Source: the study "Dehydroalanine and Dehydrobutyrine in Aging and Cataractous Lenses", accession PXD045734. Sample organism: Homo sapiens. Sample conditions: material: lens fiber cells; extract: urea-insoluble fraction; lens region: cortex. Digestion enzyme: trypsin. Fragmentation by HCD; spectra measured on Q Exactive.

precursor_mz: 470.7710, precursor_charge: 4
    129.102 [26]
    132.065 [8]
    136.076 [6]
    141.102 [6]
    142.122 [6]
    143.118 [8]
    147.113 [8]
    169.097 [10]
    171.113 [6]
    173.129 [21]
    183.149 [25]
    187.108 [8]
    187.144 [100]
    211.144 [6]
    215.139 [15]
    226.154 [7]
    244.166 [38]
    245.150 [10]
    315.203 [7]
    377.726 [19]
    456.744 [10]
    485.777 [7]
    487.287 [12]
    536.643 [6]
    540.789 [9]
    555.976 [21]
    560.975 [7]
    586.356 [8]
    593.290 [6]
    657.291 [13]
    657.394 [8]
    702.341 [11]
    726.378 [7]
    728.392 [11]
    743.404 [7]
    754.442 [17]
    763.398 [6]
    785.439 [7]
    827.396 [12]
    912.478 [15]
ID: TIPITREEK[+58.0055]PAVTAAPK
Est. probability: 0.70
Measured neutral mass: 1879.055 Da
Peak annotations:
ion	m/z
y1 +K	147.113
y2 +P	244.166
y3 +A	315.203
y5 +TA	487.287
y6 +V	586.356
y7 +A	657.394
y8 +P	754.442
y8++	377.726
y13++	728.392
y15+++ +PI	555.976
b2 +TI	215.139
y1-H2O	129.102
y2-H2O	226.154
a2	187.144
int PA-CO	141.102
int AV-CO	143.118
int PA	169.097
int AV	171.113
int IP-CO	183.149
int IP	211.144
int PITREE	726.378